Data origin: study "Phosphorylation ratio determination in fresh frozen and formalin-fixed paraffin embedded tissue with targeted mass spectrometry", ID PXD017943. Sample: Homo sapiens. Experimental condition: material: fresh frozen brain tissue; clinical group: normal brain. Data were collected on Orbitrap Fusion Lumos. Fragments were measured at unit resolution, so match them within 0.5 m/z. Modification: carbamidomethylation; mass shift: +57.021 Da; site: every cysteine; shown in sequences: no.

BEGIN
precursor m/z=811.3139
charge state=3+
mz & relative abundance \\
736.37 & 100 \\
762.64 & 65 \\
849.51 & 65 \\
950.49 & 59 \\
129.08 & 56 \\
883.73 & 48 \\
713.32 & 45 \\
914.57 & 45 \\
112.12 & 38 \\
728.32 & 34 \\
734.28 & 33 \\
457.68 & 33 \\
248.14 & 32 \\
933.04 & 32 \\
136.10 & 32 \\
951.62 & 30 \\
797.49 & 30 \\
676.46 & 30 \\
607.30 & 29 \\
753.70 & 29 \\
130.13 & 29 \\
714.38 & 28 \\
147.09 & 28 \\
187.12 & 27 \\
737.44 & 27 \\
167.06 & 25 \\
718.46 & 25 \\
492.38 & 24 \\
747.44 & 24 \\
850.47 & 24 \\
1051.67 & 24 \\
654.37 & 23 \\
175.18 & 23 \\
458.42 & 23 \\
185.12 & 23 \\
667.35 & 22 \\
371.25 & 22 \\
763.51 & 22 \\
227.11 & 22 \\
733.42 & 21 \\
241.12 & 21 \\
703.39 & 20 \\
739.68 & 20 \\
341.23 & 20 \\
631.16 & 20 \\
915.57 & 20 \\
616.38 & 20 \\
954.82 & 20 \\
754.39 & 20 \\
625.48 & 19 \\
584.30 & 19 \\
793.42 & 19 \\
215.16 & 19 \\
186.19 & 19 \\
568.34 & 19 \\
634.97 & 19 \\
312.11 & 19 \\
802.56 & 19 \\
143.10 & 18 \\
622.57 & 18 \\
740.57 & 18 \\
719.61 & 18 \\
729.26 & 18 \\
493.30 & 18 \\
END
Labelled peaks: y1+ = 147.09 | y2+ = 248.14 | y4+ = 492.38 | y5+ = 607.30 | y6+ = 736.37 | y7+ = 849.51 | y8+ = 950.49 | y9+ = 1051.67 | b6+ = 616.38 | b7+ = 703.39 | y1-H2O+ = 129.08 | b2-H2O+ = 185.12 | b4-H2O+ = 341.23 | a2+ = 175.18 | y6+ M+1 = 737.44 | y7+ M+1 = 850.47 | y8+ M+1 = 951.62
Best candidate: SDGVKESS[Phospho]ES[Phospho]TNTTIEDEDTK
Confidence in the match: long shot
Runners-up: SDGVKESS[Phospho]EST[Phospho]NTTIEDEDTK, long shot; SDGVKESSES[Phospho]T[Phospho]NTTIEDEDTK, long shot; S[Phospho]DGVKESSES[Phospho]TNTTIEDEDTK, long shot
Precursor neutral mass: 2430.920 Da